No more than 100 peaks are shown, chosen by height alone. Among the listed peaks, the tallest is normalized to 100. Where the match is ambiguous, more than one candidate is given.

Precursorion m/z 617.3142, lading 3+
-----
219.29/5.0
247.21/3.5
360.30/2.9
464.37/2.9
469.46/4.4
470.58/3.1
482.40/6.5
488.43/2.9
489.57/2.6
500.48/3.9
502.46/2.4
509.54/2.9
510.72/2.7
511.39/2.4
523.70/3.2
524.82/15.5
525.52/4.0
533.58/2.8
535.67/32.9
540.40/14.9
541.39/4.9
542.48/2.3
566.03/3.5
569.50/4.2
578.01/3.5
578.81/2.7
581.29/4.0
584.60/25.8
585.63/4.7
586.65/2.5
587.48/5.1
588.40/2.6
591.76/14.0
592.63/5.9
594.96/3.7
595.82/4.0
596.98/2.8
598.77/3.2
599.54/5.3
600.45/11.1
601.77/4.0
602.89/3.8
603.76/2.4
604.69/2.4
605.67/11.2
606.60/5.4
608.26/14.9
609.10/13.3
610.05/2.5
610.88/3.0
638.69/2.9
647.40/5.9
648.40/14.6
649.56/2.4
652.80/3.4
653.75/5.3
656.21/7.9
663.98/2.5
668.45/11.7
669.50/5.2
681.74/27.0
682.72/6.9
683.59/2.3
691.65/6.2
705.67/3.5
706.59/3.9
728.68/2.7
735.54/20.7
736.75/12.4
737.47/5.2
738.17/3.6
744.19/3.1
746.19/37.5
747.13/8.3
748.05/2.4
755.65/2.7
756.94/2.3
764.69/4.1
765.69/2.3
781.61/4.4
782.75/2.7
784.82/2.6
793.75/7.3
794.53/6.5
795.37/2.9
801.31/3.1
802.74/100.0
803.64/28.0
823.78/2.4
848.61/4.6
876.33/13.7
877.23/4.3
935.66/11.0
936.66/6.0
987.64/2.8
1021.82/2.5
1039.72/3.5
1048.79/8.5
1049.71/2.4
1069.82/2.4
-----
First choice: VFLEGHKEELQAMYR
Match probability: 99%
Formula: C83H128N22O24S
Error: +0.8 ppm
Share of listed intensity explained: 40%
Bonds covered: 6 of 14
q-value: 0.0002
Residues whose order the peaks leave open: G5-L10, A12-R15
Peak identities:
540.40  y4
668.45  y5
681.74  y11^2+
746.19  y12^2+
802.74  y13^2+
876.33  y14^2+
247.21  b2
360.30  b3
591.76  b10^2+
535.67  b9^2+ or y13^3+
584.60  y9^2+ or y14^3+
541.39  y4 M+1
669.50  y5 M+1

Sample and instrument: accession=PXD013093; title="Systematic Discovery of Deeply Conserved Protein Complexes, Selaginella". Species of origin: Selaginella moellendorffii. Recorded for this sample: run type: fraction series; material: green tissue; extract: native protein extract, size exclusion chromatography; fraction: SEC fraction 04. Proteolytic enzyme: trypsin. Which instrument? Orbitrap Fusion Lumos. Expect fragment mass errors of up to 0.5 m/z.